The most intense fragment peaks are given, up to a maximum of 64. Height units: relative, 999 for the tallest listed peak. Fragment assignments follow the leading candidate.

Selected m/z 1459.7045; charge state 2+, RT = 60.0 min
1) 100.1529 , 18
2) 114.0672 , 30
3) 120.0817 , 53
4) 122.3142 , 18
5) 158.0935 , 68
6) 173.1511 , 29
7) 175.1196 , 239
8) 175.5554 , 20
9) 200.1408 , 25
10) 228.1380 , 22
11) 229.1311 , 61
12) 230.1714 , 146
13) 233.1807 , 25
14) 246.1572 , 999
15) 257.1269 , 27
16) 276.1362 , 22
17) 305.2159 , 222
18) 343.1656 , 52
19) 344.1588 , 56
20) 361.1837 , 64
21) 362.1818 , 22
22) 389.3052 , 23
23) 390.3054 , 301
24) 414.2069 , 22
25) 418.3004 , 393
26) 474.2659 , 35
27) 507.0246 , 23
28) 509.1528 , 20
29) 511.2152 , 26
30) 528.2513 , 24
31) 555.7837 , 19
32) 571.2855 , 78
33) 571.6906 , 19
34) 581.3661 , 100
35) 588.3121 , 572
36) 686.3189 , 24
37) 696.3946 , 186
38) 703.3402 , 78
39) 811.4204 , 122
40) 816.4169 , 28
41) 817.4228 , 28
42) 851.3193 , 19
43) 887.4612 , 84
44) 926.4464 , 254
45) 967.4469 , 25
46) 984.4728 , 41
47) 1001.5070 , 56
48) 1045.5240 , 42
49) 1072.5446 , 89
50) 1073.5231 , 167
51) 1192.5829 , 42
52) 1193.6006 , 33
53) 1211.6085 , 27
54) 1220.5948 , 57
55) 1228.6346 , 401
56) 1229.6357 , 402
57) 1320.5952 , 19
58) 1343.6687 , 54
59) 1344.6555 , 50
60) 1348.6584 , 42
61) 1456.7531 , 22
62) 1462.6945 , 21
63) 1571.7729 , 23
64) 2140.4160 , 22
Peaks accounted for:
175.12	y1 +R
246.16	y2 +A
361.18	y3 +D
474.27	y4 +I
588.31	y5 +N
703.34	y6 +D
816.42	y7 +L
887.46	y8 +A
1001.51	y9 +N
1072.54	y10 +A
1228.63	y12 +GV
1343.67	y13 +D
1456.75	y14 +L
418.30	b1 +(+304.21)-I
581.37	b2 +Y
696.39	b3 +D
811.42	b4 +D
926.45	b5 +D
1073.52	b6 +F
1220.59	b7 +F
1348.66	b8 +Q
1462.69	b9 +N
158.09	y1-NH3
229.13	y2-NH3
344.16	y3-NH3
571.29	y5-NH3
686.32	y6-NH3
984.47	y9-NH3
1211.61	y12-NH3
390.31	a1
1045.52	a6
257.13	int. ANA
276.14	int. FQ
343.17	int. NLD
509.15	int. YDDD
120.08	F immonium
305.22	whole tag
817.42	y7 13C
1229.64	y12 13C
Proposed sequence: (+304.21)-IYDDDFFQNLDGVANALDNIDAR (90%)
Modified residues: a TMTpro tag on the N-terminus | Elemental formula: C122[13C]7H193N31[15N]2O44 | Theoretical neutral mass: 2917.4055 Da | Protein: Ubiquitin-like modifier-activating enzyme 1 (Uba1, Q02053) | Residues: 559-581 | Species: Mus musculus

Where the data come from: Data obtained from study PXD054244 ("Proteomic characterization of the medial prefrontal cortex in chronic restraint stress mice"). The sample under study is from Mus musculus. The sample: material: medial prefrontal cortex. Proteins were subjected to digestion with trypsin. Data acquired on Orbitrap Fusion Lumos.